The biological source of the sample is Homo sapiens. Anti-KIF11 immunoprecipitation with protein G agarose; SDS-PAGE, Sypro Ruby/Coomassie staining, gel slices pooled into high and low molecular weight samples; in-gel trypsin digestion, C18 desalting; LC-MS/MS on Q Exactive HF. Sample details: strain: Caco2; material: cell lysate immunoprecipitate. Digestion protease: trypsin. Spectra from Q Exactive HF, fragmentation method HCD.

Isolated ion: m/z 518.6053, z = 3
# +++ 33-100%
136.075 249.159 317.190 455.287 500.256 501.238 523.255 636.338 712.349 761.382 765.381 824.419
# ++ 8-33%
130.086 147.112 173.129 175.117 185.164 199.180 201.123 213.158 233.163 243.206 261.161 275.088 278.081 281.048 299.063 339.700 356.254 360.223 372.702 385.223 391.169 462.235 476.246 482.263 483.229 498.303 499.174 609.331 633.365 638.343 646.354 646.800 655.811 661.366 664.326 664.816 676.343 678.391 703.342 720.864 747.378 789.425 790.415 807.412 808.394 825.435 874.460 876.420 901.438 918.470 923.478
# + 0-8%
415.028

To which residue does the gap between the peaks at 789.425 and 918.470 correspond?
A gap of 129.045 fits glutamate (E), residue mass 129.043.

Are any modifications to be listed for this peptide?
Yes. To report: dioxidation on M9.

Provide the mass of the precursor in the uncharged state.
Taking the proton mass 1.00728 off the m/z and then multiplying by 3 gives 1552.794 Da.

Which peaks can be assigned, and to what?
130.086 (y1-NH3) | 136.075 (immonium Y) | 147.112 (y1) | 199.180 (a2) | 360.223 (y3) | 498.303 (b4) | 523.255 (y4) | 636.338 (y5) | 655.811 (y10-NH3++) | 661.366 (b5) | 664.326 (y10++) | 712.349 (y11-NH3++) | 720.864 (y11++) | 747.378 (y6-H2O) | 765.381 (y6) | 789.425 (b6) | 876.420 (y7-NH3) | 901.438 (b7-NH3) | 918.470 (b7)

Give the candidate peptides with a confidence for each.
1. LLRDYQELM(diox)NVK, 0.90